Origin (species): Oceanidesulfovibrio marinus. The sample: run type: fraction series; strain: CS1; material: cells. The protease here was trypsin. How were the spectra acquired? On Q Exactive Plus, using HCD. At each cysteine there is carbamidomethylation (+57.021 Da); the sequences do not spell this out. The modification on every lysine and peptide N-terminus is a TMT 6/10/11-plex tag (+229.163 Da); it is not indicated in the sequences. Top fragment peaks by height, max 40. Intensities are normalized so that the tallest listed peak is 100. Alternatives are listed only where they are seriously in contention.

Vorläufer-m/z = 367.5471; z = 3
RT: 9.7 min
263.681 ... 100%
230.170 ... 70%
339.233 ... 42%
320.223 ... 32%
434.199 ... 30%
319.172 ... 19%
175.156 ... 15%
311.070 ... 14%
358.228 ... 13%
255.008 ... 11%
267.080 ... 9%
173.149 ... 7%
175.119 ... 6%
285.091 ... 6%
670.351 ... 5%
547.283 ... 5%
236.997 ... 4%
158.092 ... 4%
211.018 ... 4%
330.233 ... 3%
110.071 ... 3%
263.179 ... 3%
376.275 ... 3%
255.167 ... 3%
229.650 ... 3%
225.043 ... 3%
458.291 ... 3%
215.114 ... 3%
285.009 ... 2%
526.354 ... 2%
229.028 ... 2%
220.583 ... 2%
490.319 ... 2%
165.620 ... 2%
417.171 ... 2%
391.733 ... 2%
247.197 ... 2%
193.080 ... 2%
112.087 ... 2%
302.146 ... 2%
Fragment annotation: whole tag (230.170); y4+ (434.199); y3+ (319.172); y1+ (175.119); y1-NH3+ (158.092); y2-NH3+ (215.114); y4-NH3+ (417.171); immonium R-NH3 (112.087); y3-NH3+ (302.146)
Assignment: IPAGVDSGR
Confidence: 90%
Elemental formula: C44[13C]4H82N13[15N]O15 | Error: +0.6 ppm | Protein: J domain-containing protein (DQK91_14940, A0A6P1ZGH8) | Organism: Oceanidesulfovibrio marinus | Measured neutral mass: 1099.619 Da